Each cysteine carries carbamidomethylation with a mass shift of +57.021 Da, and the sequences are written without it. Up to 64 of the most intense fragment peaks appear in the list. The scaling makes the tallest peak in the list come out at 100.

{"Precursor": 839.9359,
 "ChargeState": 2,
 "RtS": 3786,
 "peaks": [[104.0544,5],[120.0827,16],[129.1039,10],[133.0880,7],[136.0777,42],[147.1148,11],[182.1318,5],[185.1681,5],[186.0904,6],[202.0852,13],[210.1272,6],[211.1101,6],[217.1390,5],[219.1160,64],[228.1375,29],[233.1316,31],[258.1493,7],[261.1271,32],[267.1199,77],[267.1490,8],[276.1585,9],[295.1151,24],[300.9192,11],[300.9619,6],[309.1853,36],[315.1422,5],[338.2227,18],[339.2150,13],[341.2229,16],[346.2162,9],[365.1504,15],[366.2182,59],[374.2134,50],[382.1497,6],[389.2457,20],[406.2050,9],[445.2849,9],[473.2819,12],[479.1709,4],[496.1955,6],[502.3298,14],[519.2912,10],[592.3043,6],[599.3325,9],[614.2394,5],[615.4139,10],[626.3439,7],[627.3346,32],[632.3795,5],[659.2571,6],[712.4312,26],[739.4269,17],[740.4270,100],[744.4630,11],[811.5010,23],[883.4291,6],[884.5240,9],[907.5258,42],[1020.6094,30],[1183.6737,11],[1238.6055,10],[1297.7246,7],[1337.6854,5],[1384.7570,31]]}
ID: YMSNYIYELILEK
Est. probability: 99%
Modified residues: none; Chemical formula: C79H119N15O23S; Matched intensity: 36%; Bond coverage: 11 of 12; Observed mass: 1677.857 Da; Order not fixed by the main ion series: Y1-M2
Fragment annotation: [(267.1199, "a2"), (907.5258, "y7"), (136.0777, "immonium Y"), (1384.7570, "y11"), (1020.6094, "y8"), (295.1151, "b2"), (389.2457, "y3"), (365.1504, "internal-SNY"), (502.3298, "y4"), (147.1148, "y1"), (1183.6737, "y9"), (744.4630, "y6"), (519.2912, "internal-IYEL"), (615.4139, "y5"), (129.1039, "y1-H2O"), (276.1585, "y2"), (406.2050, "internal-IYE"), (1297.7246, "y10"), (258.1493, "y2-H2O"), (496.1955, "b4"), (659.2571, "b5"), (382.1497, "b3"), (104.0544, "immonium M"), (479.1709, "b4-NH3")]

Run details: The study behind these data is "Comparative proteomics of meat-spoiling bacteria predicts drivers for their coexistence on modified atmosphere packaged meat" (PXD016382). Experimental condition: material: bacterial cells; medium: meat simulation medium; time: exponential growth phase. Proteolysis was carried out with trypsin. Instrument: Q Exactive HF-X, HCD.